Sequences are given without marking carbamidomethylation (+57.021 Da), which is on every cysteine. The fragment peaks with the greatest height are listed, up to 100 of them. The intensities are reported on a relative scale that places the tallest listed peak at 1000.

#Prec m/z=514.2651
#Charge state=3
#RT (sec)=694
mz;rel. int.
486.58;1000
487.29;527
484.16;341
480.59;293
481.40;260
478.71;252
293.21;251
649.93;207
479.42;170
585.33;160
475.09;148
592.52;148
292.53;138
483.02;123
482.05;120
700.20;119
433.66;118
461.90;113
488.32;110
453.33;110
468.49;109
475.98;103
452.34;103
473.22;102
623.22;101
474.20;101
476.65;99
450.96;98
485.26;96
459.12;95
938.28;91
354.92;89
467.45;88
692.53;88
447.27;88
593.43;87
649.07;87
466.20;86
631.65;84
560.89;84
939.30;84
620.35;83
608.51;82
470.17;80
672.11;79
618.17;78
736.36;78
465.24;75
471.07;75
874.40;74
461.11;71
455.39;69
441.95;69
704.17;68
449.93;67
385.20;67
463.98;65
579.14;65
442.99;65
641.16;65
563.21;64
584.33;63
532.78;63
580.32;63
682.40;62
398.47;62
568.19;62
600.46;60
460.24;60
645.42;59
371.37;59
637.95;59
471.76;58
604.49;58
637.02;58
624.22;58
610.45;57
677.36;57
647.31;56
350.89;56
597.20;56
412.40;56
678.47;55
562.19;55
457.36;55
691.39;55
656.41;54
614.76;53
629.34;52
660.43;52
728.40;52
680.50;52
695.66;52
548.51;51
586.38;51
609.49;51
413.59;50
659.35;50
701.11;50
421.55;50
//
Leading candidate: ELNHM(ox)LSDTGNR(+6)K(+4)
Probability: 99%
Modified residues: oxidation on M5, a heavy SILAC label on R12 and a SILAC label on K13; Chemical formula: C55[13C]6H99[2H]4N21O23S; Precursor mass error: +1.7 ppm; Intensity explained: 19%; Protein's organism: Homo sapiens; Precursor neutral mass: 1539.773 Da
Annotated peaks:
y4: 484.16
y5 +T: 585.33
y5^2: 293.21
y6 +D: 700.20
y8^2 +LS: 450.96
y11^2 +NHM(ox): 649.93
y11^3: 433.66
b5: 641.16
b8^2 +LSD: 478.71
b5-H2O: 623.22
y4-H2O or a4: 466.20
y4+i: 485.26
y5+i: 586.38
y6+i: 701.11

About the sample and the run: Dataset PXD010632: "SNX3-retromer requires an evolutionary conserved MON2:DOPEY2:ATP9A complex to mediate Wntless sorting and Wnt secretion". This sample is of Homo sapiens origin. Experimental condition: strain: RPE-1; material: cell lysate; extract: GFP nanotrap immunoprecipitation; silac channels: GFP (light), GFP-SNX3 (medium), GFP-SNX12 (heavy). Digestion protease: trypsin. Note that the data were acquired on LTQ Orbitrap Velos with CID fragmentation. The fragment scans are low resolution (about ±0.5 m/z).